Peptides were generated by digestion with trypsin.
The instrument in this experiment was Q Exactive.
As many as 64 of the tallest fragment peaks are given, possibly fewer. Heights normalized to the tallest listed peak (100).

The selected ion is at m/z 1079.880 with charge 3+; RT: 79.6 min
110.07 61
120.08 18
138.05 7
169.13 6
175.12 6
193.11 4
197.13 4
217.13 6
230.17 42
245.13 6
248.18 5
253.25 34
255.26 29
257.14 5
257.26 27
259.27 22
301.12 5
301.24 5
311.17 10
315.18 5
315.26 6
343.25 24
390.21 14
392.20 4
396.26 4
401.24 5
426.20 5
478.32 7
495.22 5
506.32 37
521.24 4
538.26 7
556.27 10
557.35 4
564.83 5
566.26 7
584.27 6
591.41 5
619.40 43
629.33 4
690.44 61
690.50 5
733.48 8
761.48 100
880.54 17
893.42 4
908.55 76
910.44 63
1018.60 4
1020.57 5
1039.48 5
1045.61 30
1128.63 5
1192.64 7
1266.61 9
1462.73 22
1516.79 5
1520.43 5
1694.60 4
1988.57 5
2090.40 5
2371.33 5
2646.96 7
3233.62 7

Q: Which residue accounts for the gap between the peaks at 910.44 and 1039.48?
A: Gap 129.04: glutamate (E), residue mass 129.04.

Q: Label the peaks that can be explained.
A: 175.12 (y1) | 390.21 (y4) | 910.44 (y8) | 1039.48 (y9) | 1266.61 (y11) | 1462.73 (y13) | 343.25 (b1) | 506.32 (b2) | 619.40 (b3) | 690.44 (b4) | 761.48 (b5) | 908.55 (b6) | 1045.61 (b7) | 1192.64 (b8) | 893.42 (y8-17) | 315.26 (a1) | 478.32 (a2) | 591.41 (a3) | 733.48 (a5) | 169.13 (internal-PV-28) | 197.13 (internal-PV) | 217.13 (internal-PF-28) | 245.13 (internal-PF) | 311.17 (internal-PVN) | 392.20 (internal-PFF) | 426.20 (internal-PPSSG) | 521.24 (internal-EPFF) | 110.07 (immonium H) | 120.08 (immonium F) | 230.17 (intact tag)

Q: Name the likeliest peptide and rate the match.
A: (tmt)-LYIAAFHM(ox)PPSSGSAPVNLEPFFESAGR
How sure: firm, 99%

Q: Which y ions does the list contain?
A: y1, y4, y8, y9, y11 and y13.

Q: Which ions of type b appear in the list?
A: b1, b2, b3, b4, b5, b6, b7 and b8.